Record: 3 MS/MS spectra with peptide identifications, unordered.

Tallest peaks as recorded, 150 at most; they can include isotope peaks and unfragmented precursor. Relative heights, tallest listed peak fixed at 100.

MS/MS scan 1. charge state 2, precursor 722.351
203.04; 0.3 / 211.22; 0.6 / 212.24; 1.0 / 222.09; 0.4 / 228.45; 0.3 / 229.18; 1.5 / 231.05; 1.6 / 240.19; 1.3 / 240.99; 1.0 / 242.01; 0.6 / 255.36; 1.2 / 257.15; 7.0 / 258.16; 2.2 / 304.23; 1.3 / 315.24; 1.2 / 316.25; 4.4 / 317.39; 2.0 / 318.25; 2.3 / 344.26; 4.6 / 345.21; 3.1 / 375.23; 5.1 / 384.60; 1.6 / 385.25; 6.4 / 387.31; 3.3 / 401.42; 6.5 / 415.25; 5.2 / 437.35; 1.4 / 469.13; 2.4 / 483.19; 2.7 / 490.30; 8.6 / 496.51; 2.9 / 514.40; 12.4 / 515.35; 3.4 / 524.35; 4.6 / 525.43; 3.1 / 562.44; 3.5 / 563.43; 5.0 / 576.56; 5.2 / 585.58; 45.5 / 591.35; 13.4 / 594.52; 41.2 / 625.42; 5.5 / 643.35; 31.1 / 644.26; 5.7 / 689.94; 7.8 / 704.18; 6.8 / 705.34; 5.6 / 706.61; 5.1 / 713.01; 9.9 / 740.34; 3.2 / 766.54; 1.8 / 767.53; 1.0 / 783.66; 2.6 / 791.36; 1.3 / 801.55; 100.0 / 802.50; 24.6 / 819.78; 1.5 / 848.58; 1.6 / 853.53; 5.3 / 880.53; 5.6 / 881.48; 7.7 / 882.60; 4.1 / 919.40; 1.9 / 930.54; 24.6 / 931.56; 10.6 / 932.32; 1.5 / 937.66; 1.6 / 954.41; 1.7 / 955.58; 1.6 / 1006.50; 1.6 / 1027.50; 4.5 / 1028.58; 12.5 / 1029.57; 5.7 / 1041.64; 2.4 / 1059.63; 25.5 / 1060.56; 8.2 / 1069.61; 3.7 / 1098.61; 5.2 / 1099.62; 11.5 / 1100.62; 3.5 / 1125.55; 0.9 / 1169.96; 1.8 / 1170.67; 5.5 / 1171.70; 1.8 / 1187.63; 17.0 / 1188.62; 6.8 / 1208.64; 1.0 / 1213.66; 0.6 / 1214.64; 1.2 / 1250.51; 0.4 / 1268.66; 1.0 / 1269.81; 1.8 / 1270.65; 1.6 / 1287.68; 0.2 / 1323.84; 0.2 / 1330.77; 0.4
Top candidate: LE(me)QEEPLTDAER
Confidence: 0.90
Backbone bonds with an ion: 8 of 11; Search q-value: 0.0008
Ions assigned: y3 +AER (375.23); y4 +D (490.30); y5 +T (591.35); y7 +PL (801.55); y7++ (401.42); y8 +E (930.54); y9 +E (1059.63); y10 +Q (1187.63); y10++ (594.52); b2 +LE(me) (257.15); b3 +Q (385.25); b4 +E (514.40); b5 +E (643.35); b6 +P (740.34); b7 +L (853.53); b9 +TD (1069.61); y10-NH3 (1170.67); y10-H2O++ (585.58); b5-H2O (625.42); b4 isotope (515.35); b5 isotope (644.26); y7 isotope (802.50); y8 isotope (931.56); y9 isotope (1060.56); y10-NH3 isotope (1171.70); y10 isotope (1188.62)

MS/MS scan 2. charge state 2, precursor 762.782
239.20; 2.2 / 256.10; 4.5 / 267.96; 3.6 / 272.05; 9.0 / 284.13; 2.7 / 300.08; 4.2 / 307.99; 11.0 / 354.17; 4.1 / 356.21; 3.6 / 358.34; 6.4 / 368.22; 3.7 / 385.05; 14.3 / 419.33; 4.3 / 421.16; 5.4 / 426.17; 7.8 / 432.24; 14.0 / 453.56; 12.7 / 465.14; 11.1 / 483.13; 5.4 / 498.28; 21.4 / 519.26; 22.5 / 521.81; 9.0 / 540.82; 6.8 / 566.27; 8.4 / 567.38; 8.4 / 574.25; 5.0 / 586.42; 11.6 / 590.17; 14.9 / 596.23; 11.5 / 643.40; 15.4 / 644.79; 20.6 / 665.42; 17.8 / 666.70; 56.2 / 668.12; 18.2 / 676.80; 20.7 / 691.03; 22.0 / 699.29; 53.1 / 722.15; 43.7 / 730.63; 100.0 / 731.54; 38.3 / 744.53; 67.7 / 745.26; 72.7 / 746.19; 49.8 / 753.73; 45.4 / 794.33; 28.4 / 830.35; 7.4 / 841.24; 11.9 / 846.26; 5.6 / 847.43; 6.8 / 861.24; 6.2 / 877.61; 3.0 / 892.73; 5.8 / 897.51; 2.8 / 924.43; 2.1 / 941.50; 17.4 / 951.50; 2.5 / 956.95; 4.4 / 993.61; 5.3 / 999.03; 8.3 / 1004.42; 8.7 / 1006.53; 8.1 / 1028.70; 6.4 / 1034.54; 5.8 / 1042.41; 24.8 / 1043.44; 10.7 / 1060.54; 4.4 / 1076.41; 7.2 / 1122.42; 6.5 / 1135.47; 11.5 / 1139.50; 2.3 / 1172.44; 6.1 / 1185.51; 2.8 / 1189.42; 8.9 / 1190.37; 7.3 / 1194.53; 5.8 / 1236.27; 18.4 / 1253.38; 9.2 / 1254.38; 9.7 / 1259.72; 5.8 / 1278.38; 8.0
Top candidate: GDYM(ox)TM(diox)QMSC(cam)PR
Confidence: 0.90
Backbone bonds with an ion: 7 of 11
Ions assigned: y2 +PR (272.05); y3 +C(cam) (432.24); y4 +S (519.26); y7 +M(diox)QM (941.50); y8 +T (1042.41); y8++ (521.81); y9 +M(ox) (1189.42); y10++ +Y (676.80); b4 (483.13); b8 (1006.53); b10 +SC(cam) (1253.38); y7-NH3 (924.43); y9-NH3 (1172.44); y9-H2O++ (586.42); b4-H2O (465.14); b5-H2O (566.27); b9-NH3 (1076.41); b10-NH3 (1236.27); a3 (307.99); precursor-H2O++ (753.73); y8 isotope (1043.44); y9 isotope (1190.37)

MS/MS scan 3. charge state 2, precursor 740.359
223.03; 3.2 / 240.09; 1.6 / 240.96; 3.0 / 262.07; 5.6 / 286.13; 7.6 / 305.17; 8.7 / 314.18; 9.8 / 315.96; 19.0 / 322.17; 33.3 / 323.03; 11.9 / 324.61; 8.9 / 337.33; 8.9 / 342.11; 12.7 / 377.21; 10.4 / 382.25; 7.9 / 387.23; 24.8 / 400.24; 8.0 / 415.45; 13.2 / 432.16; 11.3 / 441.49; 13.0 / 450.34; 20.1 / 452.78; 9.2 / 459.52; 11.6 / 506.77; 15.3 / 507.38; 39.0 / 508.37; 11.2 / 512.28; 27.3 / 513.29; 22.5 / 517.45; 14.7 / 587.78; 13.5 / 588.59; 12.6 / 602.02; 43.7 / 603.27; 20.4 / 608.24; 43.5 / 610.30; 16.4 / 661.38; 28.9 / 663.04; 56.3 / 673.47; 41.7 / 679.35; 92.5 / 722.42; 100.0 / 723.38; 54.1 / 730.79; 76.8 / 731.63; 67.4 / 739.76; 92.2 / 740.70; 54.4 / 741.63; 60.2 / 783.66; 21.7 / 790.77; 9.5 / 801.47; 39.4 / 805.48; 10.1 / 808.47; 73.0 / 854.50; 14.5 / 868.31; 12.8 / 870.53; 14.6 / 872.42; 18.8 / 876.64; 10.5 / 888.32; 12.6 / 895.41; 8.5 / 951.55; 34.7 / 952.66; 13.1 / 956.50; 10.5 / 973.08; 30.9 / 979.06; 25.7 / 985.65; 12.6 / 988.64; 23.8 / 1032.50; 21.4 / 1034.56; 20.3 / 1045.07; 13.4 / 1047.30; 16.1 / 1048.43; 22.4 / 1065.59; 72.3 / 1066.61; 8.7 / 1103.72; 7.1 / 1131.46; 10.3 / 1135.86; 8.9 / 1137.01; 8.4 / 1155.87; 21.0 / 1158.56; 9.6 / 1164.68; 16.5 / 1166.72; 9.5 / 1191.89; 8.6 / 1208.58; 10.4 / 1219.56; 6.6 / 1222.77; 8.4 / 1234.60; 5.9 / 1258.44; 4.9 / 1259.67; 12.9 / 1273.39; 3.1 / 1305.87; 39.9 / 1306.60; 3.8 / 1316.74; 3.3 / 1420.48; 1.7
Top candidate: SDLVNE(me)EATGQFR
Confidence: 0.85
Backbone bonds with an ion: 10 of 12; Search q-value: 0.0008
Ions assigned: y2 +FR (322.17); y3 +Q (450.34); y4 +G (507.38); y5 +T (608.24); y6 +A (679.35); y7 +E (808.47); y8 +E(me) (951.55); y9 +N (1065.59); y10 +V (1164.68); b4 (415.45); b7 +NE(me)E (801.47); b8 +A (872.42); b11 +TGQ (1158.56); b12 +F (1305.87); y2-NH3 (305.17); y6-H2O (661.38); y11-H2O (1259.67); b5-NH3 (512.28); b8-H2O (854.50); b9-NH3 (956.50); a4 (387.23); y4 isotope (508.37); y8 isotope (952.66); y9 isotope (1066.61)

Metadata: Biological source: Homo sapiens. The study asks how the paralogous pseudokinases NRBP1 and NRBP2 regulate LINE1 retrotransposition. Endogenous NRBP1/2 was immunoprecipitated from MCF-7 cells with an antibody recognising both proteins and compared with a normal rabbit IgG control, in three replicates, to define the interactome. The protease here was trypsin. Fragment masses are of low resolution, good to about 0.5 m/z.